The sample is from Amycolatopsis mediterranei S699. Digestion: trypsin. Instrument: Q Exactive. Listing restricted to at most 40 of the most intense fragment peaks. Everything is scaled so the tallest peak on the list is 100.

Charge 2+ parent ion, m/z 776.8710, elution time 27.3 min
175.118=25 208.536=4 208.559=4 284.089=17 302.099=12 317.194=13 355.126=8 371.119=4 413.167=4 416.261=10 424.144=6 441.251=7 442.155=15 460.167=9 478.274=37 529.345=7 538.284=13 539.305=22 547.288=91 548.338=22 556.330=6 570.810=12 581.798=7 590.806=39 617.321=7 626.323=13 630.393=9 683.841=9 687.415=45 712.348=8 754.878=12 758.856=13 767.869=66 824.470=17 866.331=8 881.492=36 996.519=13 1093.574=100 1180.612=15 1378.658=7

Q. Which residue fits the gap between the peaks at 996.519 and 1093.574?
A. Observed difference: 97.055. Matching residue: proline (P). Residue mass: 97.053.

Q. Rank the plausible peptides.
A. EGDASPDGHGTLVAAR (99%)

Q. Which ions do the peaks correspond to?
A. 175.12 = y1, 284.09 = b3-H2O, 302.10 = b3, 317.19 = y3, 355.13 = b4-H2O, 416.26 = y4, 441.25 = y9^2, 442.16 = b5-H2O, 460.17 = b5, 529.35 = y5, 538.28 = y11-H2O^2, 547.29 = y11^2, 581.80 = y12-H2O^2, 590.81 = y12^2, 617.32 = y13-H2O^2, 626.32 = y13^2, 630.39 = y6, 683.84 = y14^2, 687.42 = y7, 712.35 = y15^2, 767.87 = parent-H2O^2, 824.47 = y8, 866.33 = b9, 881.49 = y9, 996.52 = y10, 1093.57 = y11, 1180.61 = y12

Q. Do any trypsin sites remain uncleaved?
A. It has none.

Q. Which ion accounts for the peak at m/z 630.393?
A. m/z 630.393 is y6: the last 6 residues (TLVAAR), charge 1+.

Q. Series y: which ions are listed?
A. y1, y3, y4, y5, y6, y7, y8, y9, y10, y11, y12, y13, y14 and y15.